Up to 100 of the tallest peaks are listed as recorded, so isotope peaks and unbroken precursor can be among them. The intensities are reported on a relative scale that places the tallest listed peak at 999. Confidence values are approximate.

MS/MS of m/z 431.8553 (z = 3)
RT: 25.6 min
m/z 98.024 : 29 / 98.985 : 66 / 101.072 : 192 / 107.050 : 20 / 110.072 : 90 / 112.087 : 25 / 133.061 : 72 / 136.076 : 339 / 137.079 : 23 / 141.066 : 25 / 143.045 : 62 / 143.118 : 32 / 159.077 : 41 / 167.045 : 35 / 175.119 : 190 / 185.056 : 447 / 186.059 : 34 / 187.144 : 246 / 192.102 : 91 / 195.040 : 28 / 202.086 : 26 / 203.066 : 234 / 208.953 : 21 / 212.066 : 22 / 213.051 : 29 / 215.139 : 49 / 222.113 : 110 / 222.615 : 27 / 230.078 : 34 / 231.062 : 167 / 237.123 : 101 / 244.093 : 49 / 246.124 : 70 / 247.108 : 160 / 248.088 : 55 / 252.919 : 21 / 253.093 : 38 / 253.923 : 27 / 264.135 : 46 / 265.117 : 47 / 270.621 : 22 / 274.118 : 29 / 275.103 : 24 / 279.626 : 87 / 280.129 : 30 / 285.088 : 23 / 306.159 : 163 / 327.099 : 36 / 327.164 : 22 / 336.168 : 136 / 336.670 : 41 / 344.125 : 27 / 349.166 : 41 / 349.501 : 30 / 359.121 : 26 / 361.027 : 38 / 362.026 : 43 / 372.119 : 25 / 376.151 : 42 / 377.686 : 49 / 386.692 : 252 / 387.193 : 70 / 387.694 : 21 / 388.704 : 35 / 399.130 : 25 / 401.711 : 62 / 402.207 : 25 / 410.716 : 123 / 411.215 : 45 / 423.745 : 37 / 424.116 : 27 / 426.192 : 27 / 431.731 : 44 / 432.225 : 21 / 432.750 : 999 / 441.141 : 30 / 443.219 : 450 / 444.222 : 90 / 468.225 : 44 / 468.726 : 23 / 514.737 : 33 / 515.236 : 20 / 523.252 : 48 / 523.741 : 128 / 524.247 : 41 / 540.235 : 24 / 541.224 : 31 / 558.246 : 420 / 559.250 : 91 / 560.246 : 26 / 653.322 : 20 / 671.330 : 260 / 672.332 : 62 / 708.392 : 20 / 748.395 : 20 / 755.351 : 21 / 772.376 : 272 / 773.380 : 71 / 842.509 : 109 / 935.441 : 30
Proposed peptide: DDQYTLDHMR
ID confidence: confident
Mods: none
Bonds covered: 8 of 9
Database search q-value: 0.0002
Order not shown by the fragments: none
Peak assignments:
mz,ion
101.072,Imm-Q
110.072,Imm-H
112.087,Imm-R-NH3
136.076,Imm-Y
137.079,Imm-Y iso1
175.119,y1
187.144,internal TL-CO
203.066,a2
213.051,b2-H2O
215.139,internal TL
222.113,y3++
222.615,y3++ iso1
231.062,b2
237.123,internal YT-CO
244.093,internal DQ
247.108,internal YT-H2O
253.093,internal DH
265.117,internal YT
270.621,y4-H2O++
279.626,y4++
280.129,y4++ iso1
306.159,y2
327.164,y5-H2O++
336.168,y5++
336.670,y5++ iso1
359.121,b3
377.686,y6-H2O++
386.692,y6++
387.193,y6++ iso1
387.694,y6++ iso2
426.192,y3-NH3
443.219,y3
444.222,y3 iso1
468.225,y7++
468.726,y7++ iso1
523.252,y8-H2O++
523.741,y8-NH3++
524.247,y8-NH3++ iso1
540.235,y4-H2O
541.224,y4-NH3
558.246,y4
559.250,y4 iso1
653.322,y5-H2O
671.330,y5
672.332,y5 iso1
755.351,y6-NH3
772.376,y6
773.380,y6 iso1
935.441,y7

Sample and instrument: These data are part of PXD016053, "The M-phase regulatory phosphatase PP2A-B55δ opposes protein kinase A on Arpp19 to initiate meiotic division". Organism(s): Xenopus laevis. Protease used: trypsin. Tandem mass spectra were obtained on Q Exactive Plus.